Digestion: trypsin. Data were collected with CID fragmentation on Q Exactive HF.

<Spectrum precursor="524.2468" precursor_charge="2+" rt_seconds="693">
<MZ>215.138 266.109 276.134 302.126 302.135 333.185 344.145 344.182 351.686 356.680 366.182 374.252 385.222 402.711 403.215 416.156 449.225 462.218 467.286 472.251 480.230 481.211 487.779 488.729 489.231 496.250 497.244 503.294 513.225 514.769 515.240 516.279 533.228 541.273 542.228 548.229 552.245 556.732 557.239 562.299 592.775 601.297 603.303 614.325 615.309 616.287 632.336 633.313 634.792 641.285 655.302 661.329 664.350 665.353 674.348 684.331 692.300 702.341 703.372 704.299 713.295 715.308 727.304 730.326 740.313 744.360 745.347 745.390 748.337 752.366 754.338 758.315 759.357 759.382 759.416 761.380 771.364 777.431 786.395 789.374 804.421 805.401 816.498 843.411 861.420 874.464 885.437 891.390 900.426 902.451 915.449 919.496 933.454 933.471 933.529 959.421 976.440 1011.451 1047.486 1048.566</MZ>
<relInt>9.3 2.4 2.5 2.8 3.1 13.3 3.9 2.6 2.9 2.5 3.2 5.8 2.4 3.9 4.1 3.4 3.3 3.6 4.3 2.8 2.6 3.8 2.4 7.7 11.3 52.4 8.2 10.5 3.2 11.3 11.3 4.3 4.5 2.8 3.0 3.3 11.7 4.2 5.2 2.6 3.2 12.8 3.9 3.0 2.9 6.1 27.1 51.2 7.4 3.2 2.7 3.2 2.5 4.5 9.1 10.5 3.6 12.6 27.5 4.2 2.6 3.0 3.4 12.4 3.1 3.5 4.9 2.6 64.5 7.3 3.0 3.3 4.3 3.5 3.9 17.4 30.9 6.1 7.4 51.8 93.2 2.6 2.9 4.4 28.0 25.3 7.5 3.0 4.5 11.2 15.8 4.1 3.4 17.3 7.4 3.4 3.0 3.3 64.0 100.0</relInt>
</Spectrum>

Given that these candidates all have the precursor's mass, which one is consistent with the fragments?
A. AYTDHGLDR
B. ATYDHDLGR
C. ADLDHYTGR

C = ADLDHYTGR. b and y ion matches: 2 for A, 2 for B and 9 for C.

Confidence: confident
Peak assignments:
y3 +TGR 333.19
y4 +Y 496.25
y5 +H 633.31
y6 +D 748.34
y7 +L 861.42
y8 +D 976.44
y8++ 488.73
b5 552.25
b6 +Y 715.31
y5-H2O 615.31
y5-NH3 616.29
y6-H2O 730.33
y7-H2O 843.41
y8-NH3 959.42
prec-H2O++ 515.24
prec 1047.49
internal-DLD 344.15
internal-DHY 416.16